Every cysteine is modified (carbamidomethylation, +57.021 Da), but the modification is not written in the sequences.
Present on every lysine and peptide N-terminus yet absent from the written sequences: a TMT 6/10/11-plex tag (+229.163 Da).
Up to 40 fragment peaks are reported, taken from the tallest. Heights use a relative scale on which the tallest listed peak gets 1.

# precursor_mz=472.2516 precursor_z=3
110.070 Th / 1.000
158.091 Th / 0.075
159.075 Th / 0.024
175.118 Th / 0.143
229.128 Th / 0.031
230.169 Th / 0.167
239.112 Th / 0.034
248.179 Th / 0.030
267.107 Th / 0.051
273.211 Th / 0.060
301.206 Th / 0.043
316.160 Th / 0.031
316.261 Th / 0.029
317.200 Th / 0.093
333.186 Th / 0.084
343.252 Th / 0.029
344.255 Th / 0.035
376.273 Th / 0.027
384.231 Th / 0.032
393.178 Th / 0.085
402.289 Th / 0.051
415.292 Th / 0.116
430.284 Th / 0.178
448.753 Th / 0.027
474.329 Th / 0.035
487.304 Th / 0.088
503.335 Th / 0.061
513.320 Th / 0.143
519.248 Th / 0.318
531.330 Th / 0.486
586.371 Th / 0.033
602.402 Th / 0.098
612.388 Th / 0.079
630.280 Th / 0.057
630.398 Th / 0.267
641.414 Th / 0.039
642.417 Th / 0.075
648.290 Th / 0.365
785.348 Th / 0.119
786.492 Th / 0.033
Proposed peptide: SITVHEGESAR
Assignment confidence: 0.99
Formula: C56[13C]4H100N17[15N]O21; Precursor mass error: -6.0 ppm; Matched intensity: 86%; Backbone bonds with an ion: 8 of 10
Peak assignments: 110.07 = immonium H; 158.09 = y1-NH3; 159.08 = int. SA; 175.12 = y1; 229.13 = y2-NH3; 230.17 = tag ion; 239.11 = int. HE-CO; 267.11 = int. HE; 316.16 = y3-NH3; 317.20 = b1; 333.19 = y3; 384.23 = b5^2; 393.18 = y7^2; 402.29 = a2; 430.28 = b2; 448.75 = b6^2; 503.34 = a3; 513.32 = b3-H2O; 519.25 = y5; 531.33 = b3; 602.40 = a4; 612.39 = b4-H2O; 630.28 = y6-H2O; 630.40 = b4; 648.29 = y6; 785.35 = y7

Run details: Cleaved with trypsin. Ions fragmented via HCD.